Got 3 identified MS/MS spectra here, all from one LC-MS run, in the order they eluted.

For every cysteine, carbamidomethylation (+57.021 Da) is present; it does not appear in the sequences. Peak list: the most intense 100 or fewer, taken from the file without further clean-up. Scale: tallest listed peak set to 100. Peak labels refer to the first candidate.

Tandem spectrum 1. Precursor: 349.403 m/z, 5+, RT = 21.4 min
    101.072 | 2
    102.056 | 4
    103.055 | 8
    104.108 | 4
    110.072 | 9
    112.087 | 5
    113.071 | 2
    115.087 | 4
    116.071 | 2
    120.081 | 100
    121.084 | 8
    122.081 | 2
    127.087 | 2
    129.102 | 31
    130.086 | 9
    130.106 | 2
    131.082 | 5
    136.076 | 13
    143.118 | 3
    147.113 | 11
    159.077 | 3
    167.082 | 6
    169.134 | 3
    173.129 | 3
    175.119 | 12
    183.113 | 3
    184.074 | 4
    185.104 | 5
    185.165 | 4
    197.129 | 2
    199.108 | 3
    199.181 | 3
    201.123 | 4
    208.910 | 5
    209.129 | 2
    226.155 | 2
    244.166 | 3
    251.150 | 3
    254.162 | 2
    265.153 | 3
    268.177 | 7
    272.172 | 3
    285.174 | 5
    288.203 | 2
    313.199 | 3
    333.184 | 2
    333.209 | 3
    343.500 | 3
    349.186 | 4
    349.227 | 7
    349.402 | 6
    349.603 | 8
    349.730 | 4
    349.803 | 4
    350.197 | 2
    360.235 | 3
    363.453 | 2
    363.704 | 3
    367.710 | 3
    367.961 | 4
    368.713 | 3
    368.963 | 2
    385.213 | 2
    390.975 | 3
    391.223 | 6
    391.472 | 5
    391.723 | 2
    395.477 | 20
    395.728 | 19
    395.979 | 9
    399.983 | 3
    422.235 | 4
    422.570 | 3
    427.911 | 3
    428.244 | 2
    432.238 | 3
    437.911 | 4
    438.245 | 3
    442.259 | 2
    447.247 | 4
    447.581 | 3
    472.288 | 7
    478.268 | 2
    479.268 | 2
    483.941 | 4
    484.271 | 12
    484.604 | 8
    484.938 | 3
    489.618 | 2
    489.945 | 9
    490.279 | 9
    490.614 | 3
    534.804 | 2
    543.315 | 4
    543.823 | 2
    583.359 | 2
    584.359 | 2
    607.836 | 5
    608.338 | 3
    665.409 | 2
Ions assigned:
147.11,y1
244.17,y2
665.41,y6
333.21,y6++
543.32,y9++
607.84,y10++
437.91,y11+++
489.95,y12+++
129.10,y1-H2O
130.09,y1-NH3
226.16,y2-H2O
534.80,y9-NH3++
349.40,precursor^5
102.06,imm E
112.09,imm R-NH3
120.08,imm F
136.08,imm Y
121.08,imm F iso1
130.11,y1-H2O iso1
349.60,precursor^5 iso1
349.80,precursor^5 iso2
438.25,y11+++ iso1
490.28,y12+++ iso1
490.61,y12+++ iso2
608.34,y10++ iso1
Peptide: FKRPETYRPPRAPK
Reliability: near certain
Monoisotopic mass: 1741.9740 Da; Order not fixed by the main ion series: F1-K2, T6-R8, P9-A12

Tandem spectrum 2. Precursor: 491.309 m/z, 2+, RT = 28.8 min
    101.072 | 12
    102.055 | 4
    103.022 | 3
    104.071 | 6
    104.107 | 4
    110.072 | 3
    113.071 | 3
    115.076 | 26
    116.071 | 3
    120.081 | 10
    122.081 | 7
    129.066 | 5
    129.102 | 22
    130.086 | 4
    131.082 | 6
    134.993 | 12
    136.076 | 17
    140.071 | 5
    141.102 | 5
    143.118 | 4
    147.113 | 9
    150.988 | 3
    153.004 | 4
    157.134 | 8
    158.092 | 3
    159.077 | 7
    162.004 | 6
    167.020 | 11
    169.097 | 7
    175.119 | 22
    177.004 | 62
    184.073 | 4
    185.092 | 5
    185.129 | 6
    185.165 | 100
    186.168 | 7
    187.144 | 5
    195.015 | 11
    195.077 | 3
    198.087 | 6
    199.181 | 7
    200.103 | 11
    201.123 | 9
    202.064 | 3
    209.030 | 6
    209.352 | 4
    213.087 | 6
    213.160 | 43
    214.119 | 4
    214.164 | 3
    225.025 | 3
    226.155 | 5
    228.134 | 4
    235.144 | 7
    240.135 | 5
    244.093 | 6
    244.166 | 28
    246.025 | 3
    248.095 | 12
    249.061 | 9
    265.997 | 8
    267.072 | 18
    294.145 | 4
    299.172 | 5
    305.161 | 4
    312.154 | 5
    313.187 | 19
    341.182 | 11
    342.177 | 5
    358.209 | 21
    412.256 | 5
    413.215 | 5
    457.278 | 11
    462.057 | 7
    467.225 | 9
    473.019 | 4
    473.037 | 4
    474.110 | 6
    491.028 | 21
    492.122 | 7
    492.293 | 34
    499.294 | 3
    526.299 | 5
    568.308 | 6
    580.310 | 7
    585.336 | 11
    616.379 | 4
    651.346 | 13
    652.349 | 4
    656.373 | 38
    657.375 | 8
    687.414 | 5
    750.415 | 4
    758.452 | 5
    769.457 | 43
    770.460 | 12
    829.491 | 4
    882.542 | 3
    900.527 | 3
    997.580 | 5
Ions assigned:
147.11,y1
244.17,y2
358.21,y3
457.28,y4
585.34,y5
656.37,y6
769.46,y7
882.54,y8
213.16,b2
129.10,y1-H2O
130.09,y1-NH3
226.16,y2-H2O
341.18,y3-NH3
568.31,y5-NH3
185.17,a2
299.17,int(AQV)
313.19,int(IAQ)
342.18,int(QVN)
412.26,int(IAQV)
413.22,int(AQVN)
101.07,imm Q
186.17,a2 iso1
214.16,b2 iso1
657.38,y6 iso1
770.46,y7 iso1
Peptide: VIIAQVNPK
Reliability: near certain
Monoisotopic mass: 980.6019 Da; Order not fixed by the main ion series: none

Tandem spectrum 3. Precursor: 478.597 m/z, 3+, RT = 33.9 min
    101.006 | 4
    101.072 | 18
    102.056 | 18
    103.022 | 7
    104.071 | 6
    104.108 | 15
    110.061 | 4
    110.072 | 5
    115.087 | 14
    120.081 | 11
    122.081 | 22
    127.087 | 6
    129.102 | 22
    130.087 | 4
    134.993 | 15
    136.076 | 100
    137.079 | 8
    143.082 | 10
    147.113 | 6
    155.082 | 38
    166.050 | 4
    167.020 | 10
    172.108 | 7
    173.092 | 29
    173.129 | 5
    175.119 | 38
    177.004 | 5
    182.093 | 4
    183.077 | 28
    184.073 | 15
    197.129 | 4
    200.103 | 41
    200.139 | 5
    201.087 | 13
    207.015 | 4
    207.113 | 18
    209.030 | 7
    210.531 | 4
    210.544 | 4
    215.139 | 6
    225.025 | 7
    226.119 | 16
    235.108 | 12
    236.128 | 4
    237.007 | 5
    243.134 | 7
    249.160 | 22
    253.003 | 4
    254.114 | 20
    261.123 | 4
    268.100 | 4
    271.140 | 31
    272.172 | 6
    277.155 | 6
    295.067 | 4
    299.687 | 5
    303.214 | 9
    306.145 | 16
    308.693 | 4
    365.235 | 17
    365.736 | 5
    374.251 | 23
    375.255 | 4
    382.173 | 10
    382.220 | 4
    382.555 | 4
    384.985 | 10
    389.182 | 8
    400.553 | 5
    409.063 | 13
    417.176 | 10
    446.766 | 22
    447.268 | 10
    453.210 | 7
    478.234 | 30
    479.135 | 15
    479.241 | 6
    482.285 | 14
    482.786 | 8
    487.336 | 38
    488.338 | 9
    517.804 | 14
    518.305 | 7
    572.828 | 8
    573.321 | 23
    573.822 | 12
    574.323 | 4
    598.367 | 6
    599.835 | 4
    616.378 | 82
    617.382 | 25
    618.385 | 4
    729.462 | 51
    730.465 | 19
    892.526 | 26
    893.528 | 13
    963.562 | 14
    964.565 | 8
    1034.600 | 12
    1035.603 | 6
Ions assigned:
175.12,y1
303.21,y2
374.25,y3
487.34,y4
616.38,y5
308.69,y5++
729.46,y6
365.24,y6++
892.53,y7
446.77,y7++
963.56,y8
482.29,y8++
1034.60,y9
517.80,y9++
201.09,b2
598.37,y5-H2O
299.69,y5-H2O++
572.83,y10-H2O++
573.32,y10-NH3++
183.08,b2-H2O
254.11,b3-H2O
382.17,b4-H2O
453.21,b5-H2O
102.06,a1
173.09,a2
115.09,int(AA-CO)
143.08,int(AA)
172.11,int(AQ-CO)
200.10,int(AQ)
200.14,int(AK)
207.11,int(AY-CO)
215.14,int(IE-CO)
235.11,int(AY)
243.13,int(IE)
249.16,int(YI-CO)
271.14,int(AAQ)
277.16,int(YI)
306.15,int(AAY)
101.07,imm Q
136.08,imm Y
137.08,imm Y iso1
365.74,y6++ iso1
375.26,y3 iso1
447.27,y7++ iso1
482.79,y8++ iso1
488.34,y4 iso1
518.31,y9++ iso1
573.82,y10-NH3++ iso1
574.32,y10-NH3++ iso2
617.38,y5 iso1
618.39,y5 iso2
730.47,y6 iso1
893.53,y7 iso1
964.57,y8 iso1
1035.60,y9 iso1
Peptide: EAAQAAYIELAKR
Reliability: near certain
Monoisotopic mass: 1432.7674 Da; Organism: Macrostomum lignano; Order not fixed by the main ion series: E1-A2, A3-Q4

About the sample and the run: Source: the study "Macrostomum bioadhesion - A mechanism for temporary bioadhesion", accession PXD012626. Sampled organism(s): Macrostomum lignano. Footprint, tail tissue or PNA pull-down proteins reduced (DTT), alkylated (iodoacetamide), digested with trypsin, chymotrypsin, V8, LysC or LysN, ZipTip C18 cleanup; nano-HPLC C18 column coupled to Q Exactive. Recorded for this sample: strain: DV1. Cleavage enzyme: trypsin. Tandem mass spectra were obtained on Q Exactive by means of HCD fragmentation.